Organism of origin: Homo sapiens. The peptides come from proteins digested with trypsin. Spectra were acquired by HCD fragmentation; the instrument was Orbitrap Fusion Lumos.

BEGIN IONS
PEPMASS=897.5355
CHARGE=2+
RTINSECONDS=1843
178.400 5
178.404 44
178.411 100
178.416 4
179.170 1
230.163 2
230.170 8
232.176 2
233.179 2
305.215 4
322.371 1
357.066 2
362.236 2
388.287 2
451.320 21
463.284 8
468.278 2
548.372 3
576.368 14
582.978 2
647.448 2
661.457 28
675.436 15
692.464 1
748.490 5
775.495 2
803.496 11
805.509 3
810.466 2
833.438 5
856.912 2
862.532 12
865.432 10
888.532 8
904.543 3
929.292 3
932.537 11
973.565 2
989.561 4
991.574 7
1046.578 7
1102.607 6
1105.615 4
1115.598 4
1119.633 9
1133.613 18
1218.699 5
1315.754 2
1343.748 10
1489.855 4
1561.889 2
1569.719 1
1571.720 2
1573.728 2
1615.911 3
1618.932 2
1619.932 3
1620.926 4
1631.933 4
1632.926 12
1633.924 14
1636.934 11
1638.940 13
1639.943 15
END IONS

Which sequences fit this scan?
(+304.21)-GTLVQEGGSPIK(+304.21), 99%

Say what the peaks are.
cleaved tag (305.215), b1+ (362.236), y1+ (451.320), b2+ (463.284), a3+ (548.372), b3+ (576.368), y3+ (661.457), b4+ (675.436), y4+ (748.490), a5+ (775.495), b5+ (803.496), y5+ (805.509), y6+ (862.532), precursor-H2O++ (888.532), a6+ (904.543), b6+ (932.537), y7-H2O+ (973.565), b7+ (989.561), y7+ (991.574), b8+ (1046.578), y8-NH3+ (1102.607), a9+ (1105.615), b9-H2O+ (1115.598), y8+ (1119.633), b9+ (1133.613), y9+ (1218.699), a11+ (1315.754), b11+ (1343.748)

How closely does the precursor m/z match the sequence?
Calculated m/z 897.5345 implies an error of +1.1 ppm.

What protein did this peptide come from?
Succinyl-CoA:3-ketoacid coenzyme A transferase 1, mitochondrial (OXCT1, P55809), residues 162 to 173.

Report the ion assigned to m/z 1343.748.
The signal at m/z 1343.748 is annotated b11+: the first 11 residues (GTLVQEGGSPI), charge 1+.

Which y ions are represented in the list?
y1, y3, y4, y5, y6, y7, y8 and y9.